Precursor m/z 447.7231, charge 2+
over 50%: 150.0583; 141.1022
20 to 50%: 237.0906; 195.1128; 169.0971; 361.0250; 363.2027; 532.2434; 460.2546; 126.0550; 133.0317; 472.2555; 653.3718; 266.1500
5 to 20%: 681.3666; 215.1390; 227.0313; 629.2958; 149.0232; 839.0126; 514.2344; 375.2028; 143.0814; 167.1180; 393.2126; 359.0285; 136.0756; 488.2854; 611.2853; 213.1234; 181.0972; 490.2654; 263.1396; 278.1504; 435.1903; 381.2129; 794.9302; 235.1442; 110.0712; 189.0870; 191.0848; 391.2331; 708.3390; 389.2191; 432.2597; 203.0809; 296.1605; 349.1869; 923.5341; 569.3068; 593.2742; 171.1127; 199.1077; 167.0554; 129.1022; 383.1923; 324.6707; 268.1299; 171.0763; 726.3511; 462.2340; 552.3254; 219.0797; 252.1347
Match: APPPPPTSM - near certain
PTMs: none; Chemical formula: C40H63N9O12S; Error: -0.0 ppm; Share of listed intensity explained: 57%; Bonds covered: 6 of 8; Protein's organism: Homo sapiens; Observed mass: 893.432 Da
Annotation:
150.0583	y1+
237.0906	y2+
435.1903	y4+
532.2434	y5+
629.2958	y6+
726.3511	y7+
169.0971	b2+
266.1500	b3+
363.2027	b4+
460.2546	b5+
219.0797	y2-H2O+
514.2344	y5-H2O+
611.2853	y6-H2O+
708.3390	y7-H2O+
141.1022	a2+
432.2597	a5+
167.1180	internal PP-CO
171.0763	internal TS-H2O
171.1127	internal PT-CO
181.0972	internal PT-H2O
189.0870	internal TS
195.1128	internal PP
199.1077	internal PT
278.1504	internal PPT-H2O
296.1605	internal PPT
383.1923	internal PPTS
389.2191	internal PPPP
393.2126	internal PPPT
490.2654	internal PPPPT

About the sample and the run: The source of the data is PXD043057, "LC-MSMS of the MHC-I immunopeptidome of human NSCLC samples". The biological material was derived from Homo sapiens. Recorded for this sample: material: lung tumor tissue; clinical group: non-small cell lung carcinoma; extract: MHC class I immunoprecipitation (W6/32), eluted peptides. Data were acquired on peptides that had not been treated with a protease. Measured on orbitrap.